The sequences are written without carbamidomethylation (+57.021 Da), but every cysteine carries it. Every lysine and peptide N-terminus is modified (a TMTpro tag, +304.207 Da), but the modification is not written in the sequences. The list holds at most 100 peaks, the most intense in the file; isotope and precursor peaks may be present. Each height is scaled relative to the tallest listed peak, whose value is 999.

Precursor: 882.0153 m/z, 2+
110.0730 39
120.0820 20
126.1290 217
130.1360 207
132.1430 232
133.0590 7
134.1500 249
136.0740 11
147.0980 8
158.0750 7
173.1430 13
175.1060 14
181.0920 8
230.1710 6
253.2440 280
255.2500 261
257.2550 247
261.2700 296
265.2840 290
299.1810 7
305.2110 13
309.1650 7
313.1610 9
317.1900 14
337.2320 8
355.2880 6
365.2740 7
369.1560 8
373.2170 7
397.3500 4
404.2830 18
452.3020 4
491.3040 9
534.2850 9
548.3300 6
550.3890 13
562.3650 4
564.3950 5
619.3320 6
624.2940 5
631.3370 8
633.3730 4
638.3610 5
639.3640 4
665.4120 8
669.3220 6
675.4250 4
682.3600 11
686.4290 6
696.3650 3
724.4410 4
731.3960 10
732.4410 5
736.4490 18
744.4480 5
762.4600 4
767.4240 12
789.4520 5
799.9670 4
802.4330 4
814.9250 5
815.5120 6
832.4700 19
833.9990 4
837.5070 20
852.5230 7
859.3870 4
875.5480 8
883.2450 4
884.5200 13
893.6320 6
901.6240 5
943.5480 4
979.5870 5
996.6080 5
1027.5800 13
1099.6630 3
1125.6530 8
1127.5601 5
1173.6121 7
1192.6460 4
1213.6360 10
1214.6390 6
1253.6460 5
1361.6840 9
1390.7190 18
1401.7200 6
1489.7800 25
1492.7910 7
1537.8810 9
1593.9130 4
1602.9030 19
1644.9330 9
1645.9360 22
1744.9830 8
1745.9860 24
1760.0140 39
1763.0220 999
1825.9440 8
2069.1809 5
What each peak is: 550.3890 (y2 +KV); 665.4120 (y3 +D); 736.4490 (y4 +A); 996.6080 (y6 +LF); 1125.6530 (y7 +E); 404.2830 (b1 +V); 767.4240 (b4 +SFE); 1027.5800 (b6 +LF); 1213.6360 (b8 +AD); 1645.9360 (b9 +K); 979.5870 (y6-NH3); 1763.0220 (precursor); 120.0820 (imm F); 126.1290 (reporter); 130.1360 (reporter); 132.1430 (reporter); 134.1500 (reporter); 1214.6390 (b8 M+1)
Best hit: VSFELFADKV, high, 90%
Formula: C71[13C]14H133N13[15N]4O22 | Explained intensity: 50% | Bond coverage: 7 of 9 | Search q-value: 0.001 | Neutral mass: 1762.016 Da | Specificity: one end was not made by the enzyme | Residues the ladder does not order: S2-F3, L5-F6

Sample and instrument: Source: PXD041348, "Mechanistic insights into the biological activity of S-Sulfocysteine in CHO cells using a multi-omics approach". Species of origin: Cricetulus griseus. Digestion: trypsin. Data were collected on timsTOF Pro.